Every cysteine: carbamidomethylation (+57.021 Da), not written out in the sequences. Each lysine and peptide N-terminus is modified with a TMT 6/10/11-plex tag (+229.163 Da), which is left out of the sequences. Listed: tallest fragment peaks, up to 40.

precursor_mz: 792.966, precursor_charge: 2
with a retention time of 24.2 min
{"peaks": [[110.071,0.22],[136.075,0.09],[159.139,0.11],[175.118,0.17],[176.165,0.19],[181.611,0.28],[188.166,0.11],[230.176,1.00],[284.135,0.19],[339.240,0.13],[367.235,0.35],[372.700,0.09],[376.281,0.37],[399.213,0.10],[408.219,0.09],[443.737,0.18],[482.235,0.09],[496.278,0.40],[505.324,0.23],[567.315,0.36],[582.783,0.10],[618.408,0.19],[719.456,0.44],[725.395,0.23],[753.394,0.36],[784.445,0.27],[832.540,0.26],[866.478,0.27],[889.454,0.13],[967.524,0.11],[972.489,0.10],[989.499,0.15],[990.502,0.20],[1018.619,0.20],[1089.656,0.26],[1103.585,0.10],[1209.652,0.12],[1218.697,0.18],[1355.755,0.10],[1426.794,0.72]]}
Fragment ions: {"y4": 719.456, "b2": 496.278, "y1": 376.281, "b3": 567.315, "b4": 753.394, "b1": 367.235, "b5": 866.478, "prec-NH3^2": 784.445, "y7": 1089.656, "y5": 832.540, "a4": 725.395, "y2": 505.324, "Imm-H": 110.071, "y6": 1018.619, "y3": 618.408, "y8": 1218.697, "a1": 339.240, "b8": 1209.652, "b6": 967.524}
Proposed sequence: HEAWITLEK [near certain, 99%]
Chemical formula: C68[13C]8H119N15[15N]2O19; Intensity explained: 54%; Cleavages seen: 8 of 8; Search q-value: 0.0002; Observed mass: 1583.917 Da; Residues the ladder does not order: none

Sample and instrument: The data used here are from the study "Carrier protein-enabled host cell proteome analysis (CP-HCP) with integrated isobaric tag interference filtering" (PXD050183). Species of origin: Escherichia coli. Sample conditions: strain: DH5-alpha; material: cell lysate digest; medium: LB broth. enzyme=trypsin. Instrument = Orbitrap Fusion; fragmentation = HCD.